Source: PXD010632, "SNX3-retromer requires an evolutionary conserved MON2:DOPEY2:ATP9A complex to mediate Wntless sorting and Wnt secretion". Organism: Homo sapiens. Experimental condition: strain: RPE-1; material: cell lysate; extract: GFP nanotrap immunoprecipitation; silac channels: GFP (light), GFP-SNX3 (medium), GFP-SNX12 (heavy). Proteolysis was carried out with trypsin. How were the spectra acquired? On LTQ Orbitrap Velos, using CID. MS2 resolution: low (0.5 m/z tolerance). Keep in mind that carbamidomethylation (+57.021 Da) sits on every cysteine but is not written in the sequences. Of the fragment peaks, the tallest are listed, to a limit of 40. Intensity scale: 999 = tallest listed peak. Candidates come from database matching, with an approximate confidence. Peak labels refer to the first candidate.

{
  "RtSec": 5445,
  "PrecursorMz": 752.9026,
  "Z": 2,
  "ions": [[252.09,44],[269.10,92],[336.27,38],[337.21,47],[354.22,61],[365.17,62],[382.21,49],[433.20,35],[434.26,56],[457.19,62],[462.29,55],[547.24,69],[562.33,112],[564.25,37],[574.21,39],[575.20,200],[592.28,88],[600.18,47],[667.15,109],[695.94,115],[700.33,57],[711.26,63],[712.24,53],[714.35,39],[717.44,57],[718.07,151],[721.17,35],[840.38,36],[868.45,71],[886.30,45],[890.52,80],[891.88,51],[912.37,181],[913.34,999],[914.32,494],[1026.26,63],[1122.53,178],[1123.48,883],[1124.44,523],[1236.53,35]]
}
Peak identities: 600.18 y6; 913.34 y9; 457.19 y9(2+); 1123.48 y11; 562.33 y11(2+); 667.15 y13(2+); 695.94 y14(2+); 269.10 b3; 592.28 b6; 711.26 y7-H2O; 462.29 b5-NH3; 574.21 b6-H2O; 575.20 b6-NH3; 354.22 a4; 564.25 a6; 914.32 y9+i; 1124.44 y11+i
Suggested sequence: NGPLPIPSEGSGFTK[+4.0251]
Est. probability: 0.99
Modifications: a SILAC label on K15 | Formula: C67H101[2H]4N17O22 | Protein match: Proteasome adapter and scaffold protein ECM29 (ECPAS, Q5VYK3) | Order taken from the database: P5-I6, P7-E9, G10-K15